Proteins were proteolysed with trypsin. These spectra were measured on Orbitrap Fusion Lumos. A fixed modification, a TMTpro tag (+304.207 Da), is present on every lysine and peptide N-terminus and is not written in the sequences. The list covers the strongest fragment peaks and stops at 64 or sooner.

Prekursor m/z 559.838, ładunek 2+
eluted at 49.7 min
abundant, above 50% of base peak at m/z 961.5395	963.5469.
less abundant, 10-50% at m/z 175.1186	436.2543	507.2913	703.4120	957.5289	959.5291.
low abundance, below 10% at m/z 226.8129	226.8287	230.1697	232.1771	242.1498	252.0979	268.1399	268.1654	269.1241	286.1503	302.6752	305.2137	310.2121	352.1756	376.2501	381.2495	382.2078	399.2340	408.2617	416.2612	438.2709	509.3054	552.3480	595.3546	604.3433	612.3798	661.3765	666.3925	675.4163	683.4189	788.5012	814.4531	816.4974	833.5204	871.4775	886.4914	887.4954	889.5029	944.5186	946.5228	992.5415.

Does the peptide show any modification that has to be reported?
No reportable modification.

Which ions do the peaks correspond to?
y1 (175.12), APV internal (268.17), y2-NH3 (286.15), intact tag (305.21), PVI internal (310.21), APVI internal (381.25), y3-NH3 (399.23), a1 (408.26), y3 (416.26), b1 (436.25), PVIQ internal (438.27), b2 (507.29), y5-NH3 (595.35), b3 (604.34), y5 (612.38), y6-NH3 (666.39), a4 (675.42), y6 (683.42), b4 (703.41), a5 (788.50), b5 (816.50)

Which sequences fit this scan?
MAPVIQR [0.99]

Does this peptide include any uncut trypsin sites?
No site was missed.

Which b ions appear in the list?
b1, b2, b3, b4 and b5.

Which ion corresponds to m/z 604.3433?
m/z 604.3433 is labelled b3, which refers to the first 3 residues (MAP), charge 1+.

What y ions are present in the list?
y1, y3, y5 and y6.